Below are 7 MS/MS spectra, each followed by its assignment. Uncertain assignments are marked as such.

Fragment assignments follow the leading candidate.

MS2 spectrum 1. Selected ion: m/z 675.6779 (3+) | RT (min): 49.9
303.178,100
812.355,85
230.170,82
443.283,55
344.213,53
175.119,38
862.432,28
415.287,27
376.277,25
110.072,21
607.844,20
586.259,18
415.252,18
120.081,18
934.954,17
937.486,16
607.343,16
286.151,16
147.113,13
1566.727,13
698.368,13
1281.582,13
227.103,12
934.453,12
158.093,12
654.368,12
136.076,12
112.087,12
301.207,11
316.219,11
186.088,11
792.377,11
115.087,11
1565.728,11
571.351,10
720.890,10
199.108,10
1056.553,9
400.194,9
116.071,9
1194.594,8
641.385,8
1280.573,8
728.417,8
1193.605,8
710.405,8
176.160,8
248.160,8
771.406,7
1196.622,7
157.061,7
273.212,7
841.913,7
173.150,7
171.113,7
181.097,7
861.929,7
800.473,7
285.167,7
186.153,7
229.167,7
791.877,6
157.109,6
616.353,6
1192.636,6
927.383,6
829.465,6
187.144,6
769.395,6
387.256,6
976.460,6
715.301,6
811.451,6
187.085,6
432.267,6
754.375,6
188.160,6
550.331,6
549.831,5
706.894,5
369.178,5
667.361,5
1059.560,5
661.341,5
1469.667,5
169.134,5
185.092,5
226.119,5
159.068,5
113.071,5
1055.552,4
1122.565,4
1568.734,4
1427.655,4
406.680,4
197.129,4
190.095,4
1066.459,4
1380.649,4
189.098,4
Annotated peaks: 112.09 is imm R-NH3; 157.11 is y1-H2O; 158.09 is y1-NH3; 169.13 is VP-CO internal; 171.11 is PT-CO internal; 175.12 is y1; 181.10 is PT-H2O internal; 197.13 is VP internal; 199.11 is PT internal; 227.10 is PE internal; 230.17 is intact tag; 285.17 is y2-H2O; 286.15 is y2-NH3; 303.18 is y2; 316.22 is a1; 344.21 is b1; 400.19 is y3; 406.68 is y7++; 415.29 is a2; 443.28 is b2; 549.83 is b8++; 550.33 is b8++ 13C; 586.26 is y5; 607.34 is b9++; 607.84 is b9++ 13C; 641.39 is b4; 710.41 is b5-H2O; 715.30 is y6; 728.42 is b5; 791.88 is y14++; 792.38 is y14++ 13C; 811.45 is b6-H2O; 812.36 is y7; 829.47 is b6; 861.93 is b14++; 927.38 is y8; 1066.46 is y9-NH3; 1565.73 is y14-NH3; 1566.73 is y14-NH3 13C
Best candidate: (+229.16)-NVPTSTLRDPEADD(-18.01)QR
Certainty: medium, 75%
Competing matches: (+229.16)-NVPTSTLRDPEAD(-18.01)DQR, very low, 10%
Protein's organism: Drosophila melanogaster

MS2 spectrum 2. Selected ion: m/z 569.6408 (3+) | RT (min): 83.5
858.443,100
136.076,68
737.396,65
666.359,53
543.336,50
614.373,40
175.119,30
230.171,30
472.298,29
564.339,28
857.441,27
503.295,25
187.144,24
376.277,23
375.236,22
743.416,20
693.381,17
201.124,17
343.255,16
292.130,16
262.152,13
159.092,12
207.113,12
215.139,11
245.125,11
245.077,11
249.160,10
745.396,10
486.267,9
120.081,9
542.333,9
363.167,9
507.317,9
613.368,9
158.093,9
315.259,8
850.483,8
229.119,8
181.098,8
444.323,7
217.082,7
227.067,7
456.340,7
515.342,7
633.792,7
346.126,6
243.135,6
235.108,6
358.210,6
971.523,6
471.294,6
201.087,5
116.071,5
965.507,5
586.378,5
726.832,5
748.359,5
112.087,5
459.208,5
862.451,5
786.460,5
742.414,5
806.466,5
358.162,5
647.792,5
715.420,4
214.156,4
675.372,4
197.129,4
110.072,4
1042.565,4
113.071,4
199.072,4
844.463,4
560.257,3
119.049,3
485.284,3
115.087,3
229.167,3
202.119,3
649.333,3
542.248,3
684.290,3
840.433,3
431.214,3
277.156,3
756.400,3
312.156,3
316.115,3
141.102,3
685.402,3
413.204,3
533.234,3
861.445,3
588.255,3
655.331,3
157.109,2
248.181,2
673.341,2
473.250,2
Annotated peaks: 187.14 is a2; 197.13 is b2-H2O; 215.14 is b2; 230.17 is intact tag; 376.28 is y1; 413.20 is b4-H2O; 431.21 is b4; 507.32 is y2; 542.25 is b5-H2O; 560.26 is b5; 564.34 is y3; 655.33 is b6-H2O; 673.34 is b6; 675.37 is y4-H2O; 693.38 is y4; 806.47 is y5
Best candidate: TLTDELEVIEGMK(+229.16)
Certainty: fairly high, 90%
Modified residues: a TMT 6/10/11-plex tag on K13 | Explained intensity: 15% | Protein's organism: Drosophila melanogaster | Residues the ladder does not order: T1-L2, T3-D4, E7-V8

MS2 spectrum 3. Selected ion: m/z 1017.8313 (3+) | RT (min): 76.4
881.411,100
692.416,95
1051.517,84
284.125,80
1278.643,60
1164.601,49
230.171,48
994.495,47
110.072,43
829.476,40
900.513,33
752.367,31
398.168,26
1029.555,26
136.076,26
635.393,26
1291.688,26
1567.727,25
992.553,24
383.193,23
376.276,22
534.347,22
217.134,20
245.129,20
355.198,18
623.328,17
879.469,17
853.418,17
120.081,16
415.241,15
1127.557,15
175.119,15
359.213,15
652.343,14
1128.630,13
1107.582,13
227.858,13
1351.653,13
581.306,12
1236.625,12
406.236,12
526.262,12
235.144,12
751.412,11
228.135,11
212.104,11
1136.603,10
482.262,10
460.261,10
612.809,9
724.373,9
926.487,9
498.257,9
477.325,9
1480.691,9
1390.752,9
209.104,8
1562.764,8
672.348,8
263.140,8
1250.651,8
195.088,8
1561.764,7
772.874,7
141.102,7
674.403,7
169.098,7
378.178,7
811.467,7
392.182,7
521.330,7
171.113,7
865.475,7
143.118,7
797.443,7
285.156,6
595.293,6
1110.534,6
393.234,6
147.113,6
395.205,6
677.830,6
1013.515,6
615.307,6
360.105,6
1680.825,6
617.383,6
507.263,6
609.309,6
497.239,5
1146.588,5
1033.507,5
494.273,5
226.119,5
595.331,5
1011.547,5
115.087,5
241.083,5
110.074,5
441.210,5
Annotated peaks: 120.08 is imm F; 136.08 is imm Y; 175.12 is y1; 230.17 is intact tag; 378.18 is y3-NH3; 395.21 is y3; 494.27 is y4; 498.26 is b6-H2O++; 507.26 is b6++; 521.33 is b2; 581.31 is y5; 612.81 is b8++; 652.34 is y6; 677.83 is b9-NH3++; 751.41 is y7; 797.44 is b4; 879.47 is y8; 926.49 is b5; 992.55 is y9; 1013.52 is b6; 1107.58 is y10; 1110.53 is b7-NH3; 1127.56 is b7; 1236.63 is y11; 1351.65 is y12; 1480.69 is y13; 1567.73 is y14; 1680.83 is y15
Best candidate: YK(+229.16)FEESNPFISEDEDIQVASVGYR
Certainty: high, 99%
Modified residues: a TMT 6/10/11-plex tag on K2 | Explained intensity: 22% | Protein's organism: Drosophila melanogaster | Residues the ladder does not order: Y1-K2, F3-E4, G22-Y23

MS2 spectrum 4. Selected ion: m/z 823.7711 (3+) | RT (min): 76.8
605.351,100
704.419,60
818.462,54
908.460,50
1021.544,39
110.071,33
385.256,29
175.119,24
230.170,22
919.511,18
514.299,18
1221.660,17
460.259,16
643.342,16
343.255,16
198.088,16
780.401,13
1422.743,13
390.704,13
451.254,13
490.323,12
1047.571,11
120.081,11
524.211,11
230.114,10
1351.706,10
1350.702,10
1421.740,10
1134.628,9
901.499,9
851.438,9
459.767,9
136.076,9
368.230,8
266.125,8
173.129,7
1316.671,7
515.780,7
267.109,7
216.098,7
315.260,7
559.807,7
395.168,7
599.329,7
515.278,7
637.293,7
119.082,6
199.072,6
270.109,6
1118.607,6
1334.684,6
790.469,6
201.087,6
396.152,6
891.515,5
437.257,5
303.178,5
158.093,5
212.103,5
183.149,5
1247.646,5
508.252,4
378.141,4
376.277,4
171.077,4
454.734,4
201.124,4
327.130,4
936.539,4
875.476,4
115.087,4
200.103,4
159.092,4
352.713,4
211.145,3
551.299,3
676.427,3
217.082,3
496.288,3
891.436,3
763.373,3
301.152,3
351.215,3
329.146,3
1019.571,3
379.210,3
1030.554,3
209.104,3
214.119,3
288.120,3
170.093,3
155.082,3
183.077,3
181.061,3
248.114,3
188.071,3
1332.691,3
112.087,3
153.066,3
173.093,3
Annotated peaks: 110.07 is imm H; 112.09 is imm R-NH3; 120.08 is imm F; 158.09 is y1-NH3; 173.09 is AE-CO internal; 173.13 is SI-CO internal; 175.12 is y1; 183.08 is AE-H2O internal; 183.15 is PI-CO internal; 198.09 is NT-H2O internal; 199.07 is ES-H2O internal; 200.10 is QA internal; 201.09 is AE internal; 201.12 is SI internal; 209.10 is AH internal; 211.15 is PI internal; 212.10 is TQ-H2O internal; 214.12 is VN internal; 216.10 is NT internal; 217.08 is ES internal; 230.11 is TQ internal; 230.17 is intact tag; 266.13 is GAH internal; 267.11 is HE internal; 270.11 is AES-H2O internal; 288.12 is AES internal; 301.15 is TQA internal; 315.26 is a1; 329.15 is DVN internal; 343.26 is b1; 368.23 is y3-NH3; 378.14 is HEE-H2O internal; 379.21 is IGAH internal; 385.26 is y3; 390.70 is y6++; 395.17 is GAHE internal; 396.15 is HEE internal; 454.73 is y8++; 490.32 is b2; 496.29 is y4-H2O; 514.30 is y4; 605.35 is b3; 643.34 is y5; 676.43 is a4; 704.42 is b4; 763.37 is y6-NH3; 780.40 is y6; 790.47 is a5; 818.46 is b5; 851.44 is y7; 891.44 is y8-NH3; 891.52 is a6; 901.50 is b6-H2O; 908.46 is y8; 919.51 is b6; 1019.57 is a7; 1021.54 is y9; 1047.57 is b7; 1118.61 is b8; 1134.63 is y10; 1221.66 is y11; 1247.65 is b9; 1316.67 is b10-H2O; 1332.69 is y12-H2O; 1334.68 is b10; 1350.70 is y12; 1351.71 is y12 13C; 1421.74 is y13; 1422.74 is y13 13C
Best candidate: (+229.16)-LFDVNTQAESIIGAHEEPIR picked at isotope +1
Certainty: high, 99%
Modified residues: a TMT 6/10/11-plex tag on the N-terminus | Explained intensity: 83% | Protein's organism: Drosophila melanogaster | Residues the ladder does not order: P18-I19

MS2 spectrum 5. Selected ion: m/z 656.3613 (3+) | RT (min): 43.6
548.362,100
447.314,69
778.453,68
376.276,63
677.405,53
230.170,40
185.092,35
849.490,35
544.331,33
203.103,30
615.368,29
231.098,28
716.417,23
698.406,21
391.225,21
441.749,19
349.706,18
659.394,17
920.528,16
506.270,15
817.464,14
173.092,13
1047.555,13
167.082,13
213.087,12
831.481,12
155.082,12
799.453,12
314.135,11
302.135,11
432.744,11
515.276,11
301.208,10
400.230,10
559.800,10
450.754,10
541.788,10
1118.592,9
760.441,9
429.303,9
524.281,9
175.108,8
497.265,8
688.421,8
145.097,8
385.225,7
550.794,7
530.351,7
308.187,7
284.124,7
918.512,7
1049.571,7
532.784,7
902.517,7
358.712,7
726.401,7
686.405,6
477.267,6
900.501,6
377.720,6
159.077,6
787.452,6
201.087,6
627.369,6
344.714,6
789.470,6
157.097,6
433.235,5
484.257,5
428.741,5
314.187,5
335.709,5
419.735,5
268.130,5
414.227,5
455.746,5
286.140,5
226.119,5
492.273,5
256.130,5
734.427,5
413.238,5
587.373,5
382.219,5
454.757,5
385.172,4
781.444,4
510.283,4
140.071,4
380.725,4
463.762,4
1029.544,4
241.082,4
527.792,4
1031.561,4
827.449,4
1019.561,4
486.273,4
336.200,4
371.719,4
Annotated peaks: 145.10 is AT-CO internal; 155.08 is AT-H2O internal; 173.09 is AT internal; 175.11 is TT-CO internal; 185.09 is TT-H2O internal; 201.09 is EA internal; 203.10 is TT internal; 213.09 is TE-H2O internal; 230.17 is intact tag; 231.10 is TE internal; 284.12 is TEA-H2O internal; 302.14 is TEA internal; 308.19 is b4++; 349.71 is b5-H2O++; 358.71 is b5++; 376.28 is y1; 380.73 is y5-H2O++; 400.23 is b6-H2O++; 429.30 is b2; 447.31 is y2; 450.75 is b7-H2O++; 515.28 is b8-H2O++; 524.28 is b8++; 530.35 is y3-H2O; 544.33 is b3; 548.36 is y3; 550.79 is b9-H2O++; 559.80 is b9++; 587.37 is a4; 615.37 is b4; 659.39 is y4-H2O; 677.41 is y4; 688.42 is a5; 698.41 is b5-H2O; 716.42 is b5; 760.44 is y5-H2O; 778.45 is y5; 789.47 is a6; 799.45 is b6-H2O; 817.46 is b6; 831.48 is y6-H2O; 849.49 is y6; 900.50 is b7-H2O; 902.52 is y7-H2O; 918.51 is b7; 920.53 is y7; 1019.56 is a8; 1029.54 is b8-H2O; 1031.56 is y8-H2O; 1047.56 is b8; 1049.57 is y8; 1118.59 is b9
Best candidate: AK(+229.16)DATTTEAATETAK(+229.16)
Certainty: high, 98%
Modified residues: a TMT 6/10/11-plex tag on K2 and a TMT 6/10/11-plex tag on K15 | Explained intensity: 75% | Protein's organism: Drosophila melanogaster | Residues the ladder does not order: A1-K2

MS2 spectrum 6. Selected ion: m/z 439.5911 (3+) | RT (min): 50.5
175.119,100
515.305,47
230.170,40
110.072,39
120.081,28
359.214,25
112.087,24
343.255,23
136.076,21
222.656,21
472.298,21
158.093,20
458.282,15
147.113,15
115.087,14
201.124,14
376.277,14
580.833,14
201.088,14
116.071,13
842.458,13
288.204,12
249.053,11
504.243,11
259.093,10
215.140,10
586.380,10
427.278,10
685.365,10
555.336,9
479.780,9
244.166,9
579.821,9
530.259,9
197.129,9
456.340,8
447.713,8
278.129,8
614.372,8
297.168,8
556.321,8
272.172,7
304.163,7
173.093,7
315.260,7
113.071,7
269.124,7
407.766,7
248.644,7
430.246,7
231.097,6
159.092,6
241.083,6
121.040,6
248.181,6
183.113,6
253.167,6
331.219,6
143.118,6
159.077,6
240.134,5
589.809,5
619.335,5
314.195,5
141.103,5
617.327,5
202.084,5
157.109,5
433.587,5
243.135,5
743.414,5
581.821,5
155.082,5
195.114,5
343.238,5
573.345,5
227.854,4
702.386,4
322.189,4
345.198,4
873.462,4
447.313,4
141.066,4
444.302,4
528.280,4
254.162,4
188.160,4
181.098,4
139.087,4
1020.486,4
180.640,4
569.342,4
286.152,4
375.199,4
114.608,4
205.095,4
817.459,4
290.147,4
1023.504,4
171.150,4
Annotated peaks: 112.09 is imm R-NH3; 157.11 is y1-H2O; 158.09 is y1-NH3; 175.12 is y1; 222.66 is y3++; 230.17 is intact tag; 314.20 is y2-NH3; 331.22 is y2; 359.21 is b1; 427.28 is y3-NH3; 444.30 is y3; 458.28 is b2; 515.31 is b3; 528.28 is EEIR internal; 555.34 is y4-H2O; 556.32 is y4-NH3; 573.35 is y4; 586.38 is a4; 614.37 is b4; 685.37 is y5-NH3; 702.39 is y5; 743.41 is b5
Best candidate: (+229.16)-EVGVEEIRR picked at isotope +1
Certainty: high, 99%
Modified residues: a TMT 6/10/11-plex tag on the N-terminus | Explained intensity: 38% | Protein's organism: Drosophila melanogaster | Residues the ladder does not order: none

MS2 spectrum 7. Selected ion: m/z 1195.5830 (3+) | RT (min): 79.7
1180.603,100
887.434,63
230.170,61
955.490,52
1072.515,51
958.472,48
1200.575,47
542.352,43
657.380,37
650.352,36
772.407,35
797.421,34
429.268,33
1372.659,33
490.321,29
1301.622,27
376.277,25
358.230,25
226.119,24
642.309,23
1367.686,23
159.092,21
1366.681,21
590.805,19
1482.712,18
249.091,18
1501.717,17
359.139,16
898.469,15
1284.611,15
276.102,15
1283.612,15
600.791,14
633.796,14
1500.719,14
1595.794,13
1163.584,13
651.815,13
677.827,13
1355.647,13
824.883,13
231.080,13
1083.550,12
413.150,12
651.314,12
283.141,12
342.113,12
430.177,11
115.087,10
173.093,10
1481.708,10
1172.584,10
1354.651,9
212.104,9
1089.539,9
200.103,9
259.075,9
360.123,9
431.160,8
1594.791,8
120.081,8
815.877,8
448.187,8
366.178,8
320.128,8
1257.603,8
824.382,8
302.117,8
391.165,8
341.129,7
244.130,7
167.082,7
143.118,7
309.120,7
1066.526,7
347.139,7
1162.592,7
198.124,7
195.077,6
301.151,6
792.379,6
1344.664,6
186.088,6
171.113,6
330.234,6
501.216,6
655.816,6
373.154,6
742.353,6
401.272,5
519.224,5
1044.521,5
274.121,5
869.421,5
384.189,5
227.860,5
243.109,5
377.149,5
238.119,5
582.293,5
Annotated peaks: 120.08 is imm F; 143.12 is AV-CO internal; 159.09 is imm W; 171.11 is AV internal; 173.09 is TA internal; 186.09 is AN internal; 198.12 is PQ-CO internal; 200.10 is AQ internal; 226.12 is PQ internal; 230.17 is intact tag; 231.08 is M(+15.99)T-H2O internal; 243.11 is NQ internal; 244.13 is TAA internal; 249.09 is M(+15.99)T internal; 274.12 is DW-CO internal; 276.10 is QM(+15.99) internal; 283.14 is PQG internal; 301.15 is QTA internal; 302.12 is DW internal; 320.13 is M(+15.99)TA internal; 330.23 is a1; 347.14 is AQM(+15.99) internal; 358.23 is b1; 359.14 is QM(+15.99)T-H2O internal; 376.28 is y1; 377.15 is QM(+15.99)T internal; 384.19 is PQGT internal; 391.17 is M(+15.99)TAA internal; 401.27 is a2; 429.27 is b2; 448.19 is TAQM(+15.99) internal; 490.32 is y2; 542.35 is b3; 582.29 is y8-NH3++; 590.81 is y8++; 650.35 is y3; 657.38 is b4; 772.41 is b5; 797.42 is y4; 869.42 is b6-H2O; 887.43 is b6; 898.47 is y5; 955.49 is y6; 958.47 is b7; 1044.52 is a8; 1066.53 is y7-NH3; 1072.52 is b8; 1083.55 is y7; 1162.59 is y8-H2O; 1163.58 is y8-NH3; 1172.58 is a9; 1180.60 is y8; 1200.58 is b9; 1283.61 is b10-H2O; 1284.61 is b10-H2O 13C; 1301.62 is b10; 1344.66 is a11; 1354.65 is b11-H2O; 1355.65 is b11-H2O 13C; 1366.68 is y9; 1367.69 is y9 13C; 1372.66 is b11; 1481.71 is y10; 1482.71 is b12-H2O; 1500.72 is b12; 1501.72 is b12 13C; 1594.79 is y11; 1595.79 is y11 13C
Best candidate: (+229.16)-QAIDDDANQTAQM(+15.99)TAAVLDWPQGTFC(+57.02)NK(+229.16) picked at isotope +1
Certainty: high, 99%
Modified residues: a TMT 6/10/11-plex tag on the N-terminus, oxidation on M13, carbamidomethylation on C26 and a TMT 6/10/11-plex tag on K28 | Explained intensity: 82% | Protein's organism: Drosophila melanogaster | Residues the ladder does not order: M13-V17

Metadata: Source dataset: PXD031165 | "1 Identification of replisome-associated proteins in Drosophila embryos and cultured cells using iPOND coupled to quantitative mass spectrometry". The sample is from Drosophila melanogaster. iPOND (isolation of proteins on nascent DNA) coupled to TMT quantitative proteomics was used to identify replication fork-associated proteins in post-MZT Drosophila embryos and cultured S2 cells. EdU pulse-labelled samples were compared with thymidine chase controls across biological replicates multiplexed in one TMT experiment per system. Peptides were produced with trypsin as the protease. Fragmentation | HCD.